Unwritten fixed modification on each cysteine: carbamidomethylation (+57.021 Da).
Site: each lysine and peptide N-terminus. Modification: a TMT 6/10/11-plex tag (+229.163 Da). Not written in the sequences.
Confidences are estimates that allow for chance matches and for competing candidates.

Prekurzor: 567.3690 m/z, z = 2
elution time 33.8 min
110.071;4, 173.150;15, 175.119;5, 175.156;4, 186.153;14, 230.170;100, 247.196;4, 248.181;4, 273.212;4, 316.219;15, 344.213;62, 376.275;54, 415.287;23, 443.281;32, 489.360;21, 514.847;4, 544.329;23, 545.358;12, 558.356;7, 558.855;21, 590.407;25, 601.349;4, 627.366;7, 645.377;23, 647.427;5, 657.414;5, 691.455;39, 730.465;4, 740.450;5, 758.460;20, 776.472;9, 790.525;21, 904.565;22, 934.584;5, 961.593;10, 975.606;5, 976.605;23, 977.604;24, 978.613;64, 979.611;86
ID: GGVTITK
Chance of being right: 95%
Other contenders: none
Formula: C45[13C]8H94N10[15N]2O14
Calculated mass: 1132.7222 Da
Mass error: +1.1 ppm
Share of listed intensity explained: 54%
Bonds covered: 5 of 6
Precursor neutral mass: 1132.723 Da
Residues whose order the peaks leave open: G1-G2
Explained peaks:
- 376.28: y1
- 590.41: y3
- 691.46: y4
- 790.53: y5
- 344.21: b2
- 443.28: b3
- 544.33: b4
- 657.41: b5
- 758.46: b6
- 740.45: b6-H2O
- 316.22: a2
- 415.29: a3
- 730.47: a6
- 558.86: prec-NH3^2+
- 230.17: cleaved tag

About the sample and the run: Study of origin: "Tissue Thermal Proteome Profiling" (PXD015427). organism=Rattus norvegicus. Cleaved with trypsin. Tandem mass spectra were obtained on Q Exactive by means of HCD fragmentation.